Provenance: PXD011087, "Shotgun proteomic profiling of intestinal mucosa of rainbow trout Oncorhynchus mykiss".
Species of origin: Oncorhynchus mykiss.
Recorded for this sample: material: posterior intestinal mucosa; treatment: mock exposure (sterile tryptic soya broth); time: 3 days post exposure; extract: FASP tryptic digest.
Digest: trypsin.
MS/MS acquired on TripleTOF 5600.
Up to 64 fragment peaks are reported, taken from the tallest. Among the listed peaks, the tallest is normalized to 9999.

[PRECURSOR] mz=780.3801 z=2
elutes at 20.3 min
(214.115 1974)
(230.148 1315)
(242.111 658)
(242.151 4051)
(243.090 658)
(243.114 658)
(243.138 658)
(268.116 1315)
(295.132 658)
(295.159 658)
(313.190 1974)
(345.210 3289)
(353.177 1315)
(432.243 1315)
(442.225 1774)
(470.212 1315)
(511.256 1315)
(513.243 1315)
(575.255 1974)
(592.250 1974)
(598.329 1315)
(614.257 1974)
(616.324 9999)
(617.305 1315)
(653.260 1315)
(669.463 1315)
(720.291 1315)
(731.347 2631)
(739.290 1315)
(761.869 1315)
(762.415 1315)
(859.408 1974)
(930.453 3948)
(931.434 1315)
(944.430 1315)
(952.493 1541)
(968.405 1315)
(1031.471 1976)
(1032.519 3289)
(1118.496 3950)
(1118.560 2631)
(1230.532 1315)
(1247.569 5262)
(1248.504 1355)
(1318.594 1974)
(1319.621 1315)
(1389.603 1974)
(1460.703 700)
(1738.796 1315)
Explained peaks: y2-H2O at 230.148, b3 at 242.151, b4 at 313.190, y3 at 345.210, y4 at 432.243, b5 at 442.225, b6-H2O at 511.256, y6-H2O at 598.329, y6 at 616.324, y7 at 731.347, y8 at 859.408, y9 at 930.453, b10 at 944.430, y12-NH3 at 1230.532, y12 at 1247.569, y13 at 1318.594, y15 at 1460.703
Ranking:
  VAAAESTAQDPSSPTK (99%)
PTMs: none; Elemental formula: C64H106N18O27; Theoretical neutral mass: 1558.7475 Da; Explained intensity: 48%; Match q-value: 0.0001; Protein's organism: Oncorhynchus mykiss